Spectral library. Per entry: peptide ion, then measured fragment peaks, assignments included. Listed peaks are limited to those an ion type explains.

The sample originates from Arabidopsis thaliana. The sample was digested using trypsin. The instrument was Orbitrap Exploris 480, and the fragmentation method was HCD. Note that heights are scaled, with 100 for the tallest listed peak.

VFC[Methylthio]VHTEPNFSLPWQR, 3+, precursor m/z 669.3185
120.081, 64% imm(F)
175.119, 7% y1
212.103, 6% int. PN
219.150, 21% a2
247.145, 9% b2
293.660, 20% y4²⁺
303.177, 7% y2
489.257, 12% y3
569.281, 7% y4-NH3
586.311, 100% y4
632.273, 8% b5
699.396, 17% y5
733.320, 8% b6
786.427, 27% y6
844.351, 12% b7-H2O
862.362, 15% b7
933.501, 12% y7
1073.464, 14% b9
1289.550, 9% b11-H2O
Probability: 99%

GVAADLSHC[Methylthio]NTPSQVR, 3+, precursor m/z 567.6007
129.103, 100% a2
143.082, 6% int. AA
157.098, 36% b2
175.119, 8% y1
183.114, 4% int. LS-H2O
201.124, 4% int. LS
225.099, 7% int. SH
228.135, 13% b3
258.109, 11% int. AAD
274.189, 2% y2
293.670, 3% y5²⁺
489.280, 4% y4
535.239, 2% y9-H2O²⁺
544.244, 17% y9²⁺
569.305, 3% y5-NH3
579.253, 2% y10-NH3²⁺
586.332, 30% y5
587.759, 10% y10²⁺
644.301, 6% y11²⁺
687.382, 8% y6
692.811, 2% y12-H2O²⁺
693.308, 4% y12-NH3²⁺
701.817, 6% y12²⁺
702.320, 6% y12²⁺ isotope
728.332, 4% y13-H2O²⁺
737.334, 9% y13²⁺
763.850, 3% b15²⁺
764.348, 5% y14-NH3²⁺
772.852, 20% y14²⁺
801.423, 16% y7
932.413, 3% y8-H2O
950.422, 30% y8
1087.481, 11% y9
1174.516, 9% y10
Probability: 99%

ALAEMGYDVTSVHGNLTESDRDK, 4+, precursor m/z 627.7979
129.103, 6% y1-H2O
136.076, 39% imm(Y)
157.134, 100% a2
173.093, 29% int. AE-CO
185.129, 63% b2
187.108, 6% int. SV
189.070, 6% int. MG
193.098, 25% int. GY-CO
201.087, 43% int. AE
221.093, 9% int. GY
256.166, 17% b3
279.098, 6% int. YD
336.120, 17% int. GYD
385.210, 6% b4
418.241, 8% y3
467.160, 7% int. MGYD
620.301, 11% y5
636.303, 25% y11²⁺
685.842, 5% y12²⁺
729.355, 16% y13²⁺
749.343, 8% y6
770.872, 5% y14-H2O²⁺
771.370, 7% y14-NH3²⁺
779.878, 50% y14²⁺
829.412, 26% y15²⁺
850.392, 12% y7
877.921, 6% y16-H2O²⁺
886.926, 42% y16²⁺
968.457, 14% y17²⁺
987.964, 6% y18-H2O²⁺
996.969, 46% y18²⁺
1062.489, 16% y19²⁺
1077.520, 5% y9
1134.541, 28% y10
1271.600, 22% y11
1558.758, 4% y14
Probability: 99%

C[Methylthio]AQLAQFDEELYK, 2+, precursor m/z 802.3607
129.103, 12% y1-H2O
130.087, 9% y1-NH3
136.076, 11% imm(Y)
147.113, 16% y1
193.047, 30% a2
200.104, 22% int. AQ
214.156, 13% int. QL-CO
221.042, 48% b2
242.151, 9% int. QL
310.177, 24% y2
313.188, 14% int. AQL
321.106, 7% a3
349.101, 100% b3
374.118, 7% int. DEE
423.262, 20% y3
462.185, 17% b4
521.188, 9% int. FDEE
533.221, 9% b5
552.305, 14% y4
681.347, 19% y5
683.340, 9% y11-H2O²⁺
796.375, 21% y6
943.444, 46% y7
1053.492, 9% y8-H2O
1054.479, 29% y8-NH3
1071.502, 38% y8
1142.539, 90% y9
1255.625, 39% y10
1366.660, 7% y11-NH3
Probability: 99%

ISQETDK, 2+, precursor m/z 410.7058
129.103, 13% y1-H2O
130.087, 5% y1-NH3
147.113, 11% y1
173.129, 17% a2
199.072, 2% int. TD-H2O
201.124, 11% b2
216.098, 12% int. SQ
217.083, 2% int. TD
244.131, 2% y2-H2O
262.141, 8% y2
301.644, 3% y5-H2O²⁺
345.142, 5% int. SQE
345.178, 2% y3-H2O
354.166, 2% y6²⁺
363.188, 20% y3
446.190, 2% int. SQET
474.184, 2% int. QETD
474.221, 6% y4-H2O
492.231, 15% y4
602.278, 5% y5-H2O
603.263, 15% y5-NH3
620.291, 12% y5
689.310, 8% y6-H2O
707.322, 100% y6
Probability: 99%

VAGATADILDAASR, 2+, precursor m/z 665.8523
129.066, 7% int. AG
143.118, 46% a2
155.082, 6% int. AT-H2O
171.113, 40% b2
173.092, 8% int. AT
175.120, 9% y1
200.103, 9% int. AGA
212.104, 11% int. GAT-H2O
228.135, 59% b3
230.114, 10% int. GAT
262.152, 6% y2
271.177, 19% a4
288.120, 8% int. TAD
299.172, 11% b4
301.152, 8% int. AGAT
333.189, 6% y3
382.210, 8% b5-H2O
404.226, 44% y4
519.253, 31% y5
571.794, 5% y12-H2O²⁺
607.313, 5% y13-H2O²⁺
632.338, 59% y6
745.422, 51% y7
860.449, 83% y8
931.487, 80% y9
1032.534, 100% y10
1103.572, 14% y11
1142.581, 7% y12-H2O
1160.594, 69% y12
1231.631, 20% y13
Probability: 99%